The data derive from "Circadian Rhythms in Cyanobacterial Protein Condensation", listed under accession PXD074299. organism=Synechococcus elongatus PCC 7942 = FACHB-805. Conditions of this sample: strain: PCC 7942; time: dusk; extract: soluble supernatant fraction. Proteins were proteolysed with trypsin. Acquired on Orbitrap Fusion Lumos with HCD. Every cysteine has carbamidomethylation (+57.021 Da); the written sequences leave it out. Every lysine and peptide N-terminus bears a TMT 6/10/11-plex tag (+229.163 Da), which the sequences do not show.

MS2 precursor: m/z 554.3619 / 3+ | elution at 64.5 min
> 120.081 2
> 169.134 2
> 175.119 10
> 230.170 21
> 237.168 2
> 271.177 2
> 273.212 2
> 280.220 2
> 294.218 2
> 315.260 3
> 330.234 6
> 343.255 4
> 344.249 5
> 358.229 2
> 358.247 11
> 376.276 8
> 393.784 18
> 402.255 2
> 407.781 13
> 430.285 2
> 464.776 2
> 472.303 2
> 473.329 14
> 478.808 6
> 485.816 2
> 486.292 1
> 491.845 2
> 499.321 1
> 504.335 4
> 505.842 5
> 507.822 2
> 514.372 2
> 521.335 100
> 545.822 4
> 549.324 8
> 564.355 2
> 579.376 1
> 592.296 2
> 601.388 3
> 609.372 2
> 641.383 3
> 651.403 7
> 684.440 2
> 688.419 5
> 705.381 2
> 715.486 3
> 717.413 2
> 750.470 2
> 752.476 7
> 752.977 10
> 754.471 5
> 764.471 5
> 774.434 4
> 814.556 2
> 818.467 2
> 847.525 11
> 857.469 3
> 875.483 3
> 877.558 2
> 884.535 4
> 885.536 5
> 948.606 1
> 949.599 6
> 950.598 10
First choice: KQVPVFQK
Assignment confidence: very high, 99%
Modifications: only the fixed ones
Chemical formula: C70[13C]12H136N15[15N]3O17
Theoretical neutral mass: 1660.0644 Da
Precursor error: -0.3 ppm
Matched intensity: 24%
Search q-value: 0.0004
Protein's organism: Synechococcus elongatus
Neutral mass: 1660.064 Da
Stretches of unproven order: none
What each peak is: 120.081 = imm F, 230.170 = whole tag, 294.218 = b(1)++, 358.247 = b(2)++, 376.276 = y(1), 407.781 = b(3)++, 504.335 = y(2), 505.842 = b(5)++, 579.376 = b(6)++, 651.403 = y(3), 715.486 = b(2), 750.470 = y(4), 814.556 = b(3), 847.525 = y(5)